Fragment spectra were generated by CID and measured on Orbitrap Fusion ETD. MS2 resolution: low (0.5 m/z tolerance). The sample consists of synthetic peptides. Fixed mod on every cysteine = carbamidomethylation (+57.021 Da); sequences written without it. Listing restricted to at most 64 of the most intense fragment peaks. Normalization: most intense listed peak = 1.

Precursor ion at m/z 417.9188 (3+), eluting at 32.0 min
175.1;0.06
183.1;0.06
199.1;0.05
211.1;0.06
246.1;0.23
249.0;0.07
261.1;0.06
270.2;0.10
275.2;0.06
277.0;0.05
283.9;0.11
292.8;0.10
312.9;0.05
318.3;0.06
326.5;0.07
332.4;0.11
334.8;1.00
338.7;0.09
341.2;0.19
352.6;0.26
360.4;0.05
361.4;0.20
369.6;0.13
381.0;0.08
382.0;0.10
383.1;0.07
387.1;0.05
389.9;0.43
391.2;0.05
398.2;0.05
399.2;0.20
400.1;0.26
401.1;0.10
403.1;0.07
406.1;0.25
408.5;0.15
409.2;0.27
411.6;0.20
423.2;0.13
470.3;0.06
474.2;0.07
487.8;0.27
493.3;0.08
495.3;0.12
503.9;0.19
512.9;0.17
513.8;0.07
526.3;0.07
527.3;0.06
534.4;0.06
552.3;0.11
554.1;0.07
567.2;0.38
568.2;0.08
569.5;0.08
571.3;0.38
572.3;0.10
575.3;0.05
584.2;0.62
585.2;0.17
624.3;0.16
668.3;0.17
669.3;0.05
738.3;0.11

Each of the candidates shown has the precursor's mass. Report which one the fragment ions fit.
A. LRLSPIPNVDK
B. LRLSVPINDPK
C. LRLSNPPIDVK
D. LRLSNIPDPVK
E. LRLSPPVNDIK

Candidate C, LRLSNPPIDVK. In terms of matched b and y ions, the counts are 9 for A, 5 for B, 15 for C, 11 for D and 8 for E.

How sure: very high
Explained peaks:
* 246.1 = y2
* 270.2 = b2
* 292.8 = b5(2+)
* 334.8 = y6(2+)
* 341.2 = b6(2+)
* 389.9 = b7(2+)
* 470.3 = b4
* 474.2 = y4
* 503.9 = b9(2+)
* 571.3 = y5
* 572.3 = y5 M+1
* 584.2 = b5
* 585.2 = b5 M+1
* 668.3 = y6
* 669.3 = y6 M+1